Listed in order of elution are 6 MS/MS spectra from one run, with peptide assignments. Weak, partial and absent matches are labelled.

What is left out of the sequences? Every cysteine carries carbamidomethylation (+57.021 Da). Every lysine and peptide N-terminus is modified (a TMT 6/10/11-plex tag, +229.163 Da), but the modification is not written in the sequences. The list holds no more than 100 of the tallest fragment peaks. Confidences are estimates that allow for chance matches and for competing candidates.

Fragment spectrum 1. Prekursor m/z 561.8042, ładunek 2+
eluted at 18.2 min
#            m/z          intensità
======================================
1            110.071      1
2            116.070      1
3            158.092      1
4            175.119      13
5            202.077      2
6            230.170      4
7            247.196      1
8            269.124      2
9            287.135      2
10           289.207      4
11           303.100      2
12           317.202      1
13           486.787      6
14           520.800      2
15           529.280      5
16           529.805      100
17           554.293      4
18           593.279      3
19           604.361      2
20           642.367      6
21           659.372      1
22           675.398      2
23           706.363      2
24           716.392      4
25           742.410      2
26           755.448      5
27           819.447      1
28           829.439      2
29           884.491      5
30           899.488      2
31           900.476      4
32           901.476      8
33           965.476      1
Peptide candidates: {"SM[Oxidation]EILER": "very likely"}
Error: -1.3 ppm | Matched intensity: 77% | Bond coverage: 6 of 6 | Observed mass: 1121.594 Da
Fragment annotation: y1-NH3 (158.092); y1 (175.119); cleaved tag (230.170); y2-NH3 (287.135); a1 (289.207); b1 (317.202); b3-CH4SO (529.280); parent-CH4SO++ (529.805); b3 (593.279); b4-CH4SO (642.367); y5 (659.372); b4 (706.363); y6-CH4SO (742.410); b5-CH4SO (755.448); b5 (819.447); b6-CH4SO (884.491)

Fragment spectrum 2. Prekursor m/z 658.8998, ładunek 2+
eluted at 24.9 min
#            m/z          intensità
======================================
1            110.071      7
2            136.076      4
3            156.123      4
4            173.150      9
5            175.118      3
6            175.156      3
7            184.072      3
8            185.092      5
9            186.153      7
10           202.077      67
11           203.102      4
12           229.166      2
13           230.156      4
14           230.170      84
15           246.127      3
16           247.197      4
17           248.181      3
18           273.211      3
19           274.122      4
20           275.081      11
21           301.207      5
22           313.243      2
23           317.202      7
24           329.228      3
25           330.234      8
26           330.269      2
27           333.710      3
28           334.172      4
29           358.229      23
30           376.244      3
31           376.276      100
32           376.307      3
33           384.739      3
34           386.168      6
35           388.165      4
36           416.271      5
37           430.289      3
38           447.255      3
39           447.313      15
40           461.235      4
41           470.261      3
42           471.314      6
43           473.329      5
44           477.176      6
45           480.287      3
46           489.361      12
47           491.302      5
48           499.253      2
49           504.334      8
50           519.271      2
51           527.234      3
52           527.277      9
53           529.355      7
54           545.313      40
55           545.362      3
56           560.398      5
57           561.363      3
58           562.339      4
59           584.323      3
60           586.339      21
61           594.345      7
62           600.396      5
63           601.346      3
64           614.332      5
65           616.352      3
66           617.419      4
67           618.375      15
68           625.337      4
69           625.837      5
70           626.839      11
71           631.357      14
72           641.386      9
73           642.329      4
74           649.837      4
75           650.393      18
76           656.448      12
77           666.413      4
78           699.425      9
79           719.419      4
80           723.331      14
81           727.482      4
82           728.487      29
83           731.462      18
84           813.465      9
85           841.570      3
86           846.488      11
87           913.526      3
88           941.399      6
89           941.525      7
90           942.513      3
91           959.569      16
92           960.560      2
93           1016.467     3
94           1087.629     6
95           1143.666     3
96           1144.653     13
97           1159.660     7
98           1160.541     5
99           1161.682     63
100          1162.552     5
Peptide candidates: {"QLDIGGQK": "toss-up", "QLDGIGQK": "long shot"}
Observed mass: 1315.785 Da
Fragment annotation (top candidate): cleaved tag (230.170); a1 (330.234); b1 (358.229); y1 (376.276); b2 (471.314); y7++ (480.287); y2 (504.334); b3 (586.339); y4-NH3 (601.346); y4 (618.375); parent-NH3++ (650.393); b4 (699.425); y5 (731.462); b6 (813.465); y6 (846.488); a7 (913.526); b7 (941.525); y7 (959.569)

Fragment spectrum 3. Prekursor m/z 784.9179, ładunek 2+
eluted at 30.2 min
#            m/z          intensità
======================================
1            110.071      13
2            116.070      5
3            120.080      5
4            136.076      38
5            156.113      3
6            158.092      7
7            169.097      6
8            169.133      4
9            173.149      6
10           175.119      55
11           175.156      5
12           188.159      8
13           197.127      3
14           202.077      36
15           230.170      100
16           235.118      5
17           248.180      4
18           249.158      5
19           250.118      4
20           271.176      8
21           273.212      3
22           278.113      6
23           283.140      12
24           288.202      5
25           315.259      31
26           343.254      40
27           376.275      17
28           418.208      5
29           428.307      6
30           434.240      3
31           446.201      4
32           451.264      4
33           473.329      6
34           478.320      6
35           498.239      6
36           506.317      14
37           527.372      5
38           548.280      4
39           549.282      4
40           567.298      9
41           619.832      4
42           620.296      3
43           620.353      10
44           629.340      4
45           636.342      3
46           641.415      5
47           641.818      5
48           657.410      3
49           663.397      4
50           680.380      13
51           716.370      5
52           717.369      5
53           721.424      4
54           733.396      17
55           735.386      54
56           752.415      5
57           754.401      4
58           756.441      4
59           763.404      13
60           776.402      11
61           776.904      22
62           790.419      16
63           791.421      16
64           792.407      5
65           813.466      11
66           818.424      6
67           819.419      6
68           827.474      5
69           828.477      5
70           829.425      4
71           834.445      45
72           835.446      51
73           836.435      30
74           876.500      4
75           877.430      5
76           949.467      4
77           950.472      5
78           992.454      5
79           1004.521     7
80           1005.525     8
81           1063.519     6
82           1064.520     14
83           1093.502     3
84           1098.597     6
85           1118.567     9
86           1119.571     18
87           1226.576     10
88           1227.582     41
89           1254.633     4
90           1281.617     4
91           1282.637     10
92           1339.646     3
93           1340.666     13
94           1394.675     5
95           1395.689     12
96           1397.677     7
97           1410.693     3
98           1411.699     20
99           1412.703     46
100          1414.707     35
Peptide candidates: {"LYNDTPANYIR": "near certain"}
Error: +1.0 ppm | Matched intensity: 47% | Bond coverage: 10 of 10 | Observed mass: 1567.821 Da
Fragment annotation: immonium Y (136.076); y1-NH3 (158.092); y1 (175.119); cleaved tag (230.170); y2-NH3 (271.176); internal PAN (283.140); y2 (288.202); a1 (315.259); b1 (343.254); y3-NH3 (434.240); internal PANY (446.201); y3 (451.264); a2 (478.320); b2 (506.317); y4-NH3 (548.280); b3 (620.353); y5 (636.342); y6-NH3 (716.370); b4-H2O (717.369); y6 (733.396); b4 (735.386); parent-NH3++ (776.402); b5-H2O (818.424); y7 (834.445); b5 (836.435); y8 (949.467); y8 iso1 (950.472); b7 (1004.521); b7 iso1 (1005.525); y9 (1063.519); b8 (1118.567); y10 (1226.576); b9 (1281.617)

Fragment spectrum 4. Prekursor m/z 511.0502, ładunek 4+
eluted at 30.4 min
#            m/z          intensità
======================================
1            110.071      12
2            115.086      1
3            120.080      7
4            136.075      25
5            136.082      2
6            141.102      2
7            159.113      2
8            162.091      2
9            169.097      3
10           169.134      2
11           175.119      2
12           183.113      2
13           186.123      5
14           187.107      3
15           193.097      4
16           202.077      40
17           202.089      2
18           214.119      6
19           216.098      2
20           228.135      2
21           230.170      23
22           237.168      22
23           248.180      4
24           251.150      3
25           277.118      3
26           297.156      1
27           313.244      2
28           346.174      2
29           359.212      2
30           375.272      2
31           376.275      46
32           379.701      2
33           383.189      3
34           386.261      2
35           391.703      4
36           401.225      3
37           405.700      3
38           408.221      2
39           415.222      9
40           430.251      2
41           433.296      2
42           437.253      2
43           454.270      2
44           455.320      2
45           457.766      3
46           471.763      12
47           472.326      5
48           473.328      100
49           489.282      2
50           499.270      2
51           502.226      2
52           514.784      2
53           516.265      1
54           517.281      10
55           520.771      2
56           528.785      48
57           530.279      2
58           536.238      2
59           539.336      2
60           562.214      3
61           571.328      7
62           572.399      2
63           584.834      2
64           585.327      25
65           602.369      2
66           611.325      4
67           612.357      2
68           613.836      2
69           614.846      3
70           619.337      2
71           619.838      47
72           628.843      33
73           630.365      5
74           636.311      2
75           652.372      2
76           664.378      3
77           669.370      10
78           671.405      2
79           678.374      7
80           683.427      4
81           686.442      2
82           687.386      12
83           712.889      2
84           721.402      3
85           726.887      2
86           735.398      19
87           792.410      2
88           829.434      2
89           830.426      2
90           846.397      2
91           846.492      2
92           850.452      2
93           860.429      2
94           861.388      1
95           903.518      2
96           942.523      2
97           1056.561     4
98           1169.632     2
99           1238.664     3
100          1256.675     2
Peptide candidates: {"REENAINLSVNVPK": "near certain"}
Error: -0.8 ppm | Matched intensity: 63% | Bond coverage: 10 of 13 | Observed mass: 2040.172 Da
Fragment annotation: internal SV-CO (159.113); internal SV-H2O (169.097); internal VN-CO (186.123); internal SV (187.107); internal VN (214.119); internal IN (228.135); cleaved tag (230.170); y2++ (237.168); y1 (376.275); b4++ (379.701); b5++ (415.222); y2-H2O (455.320); b6++ (471.763); y2 (473.328); b7++ (528.785); y3 (572.399); b8++ (585.327); b9-H2O++ (619.838); b9++ (628.843); b10-H2O++ (669.370); b10++ (678.374); y4 (686.442); b11-NH3++ (726.887); b11++ (735.398); b5 (829.434); b6 (942.523); b7 (1056.561); b9-H2O (1238.664); b9 (1256.675)

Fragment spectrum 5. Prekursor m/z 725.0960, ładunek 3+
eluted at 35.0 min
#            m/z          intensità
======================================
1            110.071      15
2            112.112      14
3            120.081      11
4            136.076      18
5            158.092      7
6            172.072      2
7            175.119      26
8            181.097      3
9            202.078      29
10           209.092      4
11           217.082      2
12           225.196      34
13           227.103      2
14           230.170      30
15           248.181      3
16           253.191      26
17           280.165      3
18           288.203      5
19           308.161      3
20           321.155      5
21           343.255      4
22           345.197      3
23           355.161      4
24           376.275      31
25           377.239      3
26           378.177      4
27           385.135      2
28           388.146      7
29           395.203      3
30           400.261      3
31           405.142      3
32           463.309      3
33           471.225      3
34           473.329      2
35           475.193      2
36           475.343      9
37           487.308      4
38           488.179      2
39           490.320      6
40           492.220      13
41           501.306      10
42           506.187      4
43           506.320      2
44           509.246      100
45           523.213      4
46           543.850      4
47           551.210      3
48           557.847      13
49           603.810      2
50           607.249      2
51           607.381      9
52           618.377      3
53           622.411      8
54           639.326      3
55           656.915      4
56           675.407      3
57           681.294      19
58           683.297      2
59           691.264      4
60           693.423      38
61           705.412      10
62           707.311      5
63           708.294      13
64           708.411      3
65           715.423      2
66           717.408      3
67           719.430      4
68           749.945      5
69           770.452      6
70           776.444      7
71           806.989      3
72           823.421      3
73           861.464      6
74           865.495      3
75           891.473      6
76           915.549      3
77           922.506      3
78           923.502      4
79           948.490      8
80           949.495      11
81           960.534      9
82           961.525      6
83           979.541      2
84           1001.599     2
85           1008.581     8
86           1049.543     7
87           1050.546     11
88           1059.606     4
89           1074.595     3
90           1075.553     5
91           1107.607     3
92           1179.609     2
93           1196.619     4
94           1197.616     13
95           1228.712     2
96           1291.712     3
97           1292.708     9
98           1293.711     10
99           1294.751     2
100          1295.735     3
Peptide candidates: {"DKIGEIVVGEIHHIR": "toss-up"}
Observed mass: 2172.266 Da
Fragment annotation: immonium H (110.071); y1-NH3 (158.092); y1 (175.119); cleaved tag (230.170); y2 (288.203); b1 (345.197); b5++ (501.306); b6++ (557.847); b7++ (607.381); b8++ (656.915); y5 (675.407); parent-NH3+++ (719.430); b10++ (749.945); y7 (861.464); y8 (960.534); b5 (1001.599); y9 (1059.606)

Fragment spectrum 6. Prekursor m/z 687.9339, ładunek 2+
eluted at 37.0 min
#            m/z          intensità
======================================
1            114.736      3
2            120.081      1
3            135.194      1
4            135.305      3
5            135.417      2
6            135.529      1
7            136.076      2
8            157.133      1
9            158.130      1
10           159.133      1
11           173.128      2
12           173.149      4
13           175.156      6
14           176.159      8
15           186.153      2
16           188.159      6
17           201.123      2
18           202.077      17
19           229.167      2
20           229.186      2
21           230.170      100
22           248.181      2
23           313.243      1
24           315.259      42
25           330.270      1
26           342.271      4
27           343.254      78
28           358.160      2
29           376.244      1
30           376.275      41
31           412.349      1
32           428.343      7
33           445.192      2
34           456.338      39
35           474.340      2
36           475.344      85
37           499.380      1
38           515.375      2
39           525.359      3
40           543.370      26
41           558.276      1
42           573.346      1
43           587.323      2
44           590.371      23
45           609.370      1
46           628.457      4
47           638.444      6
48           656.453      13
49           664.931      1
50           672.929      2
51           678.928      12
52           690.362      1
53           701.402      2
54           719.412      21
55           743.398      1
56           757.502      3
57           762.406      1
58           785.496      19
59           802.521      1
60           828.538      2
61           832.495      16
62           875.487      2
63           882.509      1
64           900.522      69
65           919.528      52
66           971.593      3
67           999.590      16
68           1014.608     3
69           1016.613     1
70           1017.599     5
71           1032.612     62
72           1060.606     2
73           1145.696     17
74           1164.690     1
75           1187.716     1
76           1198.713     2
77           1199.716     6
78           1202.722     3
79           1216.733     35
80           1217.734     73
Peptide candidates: {"IISLEDVK": "near certain"}
Error: -0.2 ppm | Matched intensity: 76% | Bond coverage: 7 of 7 | Observed mass: 1373.853 Da
Fragment annotation: internal IS-CO (173.128); internal IS (201.123); cleaved tag (230.170); a1 (315.259); b1 (343.254); internal LED (358.160); y1 (376.275); a2 (428.343); internal SLED (445.192); b2 (456.338); y2 (475.344); a3 (515.375); b3-H2O (525.359); b3 (543.370); y3-NH3 (573.346); y3 (590.371); a4 (628.457); b4-H2O (638.444); b4 (656.453); parent-H2O++ (678.928); y4-H2O (701.402); y4 (719.412); a5 (757.502); b5 (785.496); y5 (832.495); b6-H2O (882.509); b6 (900.522); y6 (919.528); a7 (971.593); b7 (999.590); y7-H2O (1014.608); y7 (1032.612)

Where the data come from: Sampled organism(s): Chryseobacterium sp. P567. Experimental condition: strain: WX1; material: cells; time: 24 h; medium: doxycycline degradation medium. The digest was prepared with trypsin. Fragmentation by HCD; spectra measured on Orbitrap Exploris 480.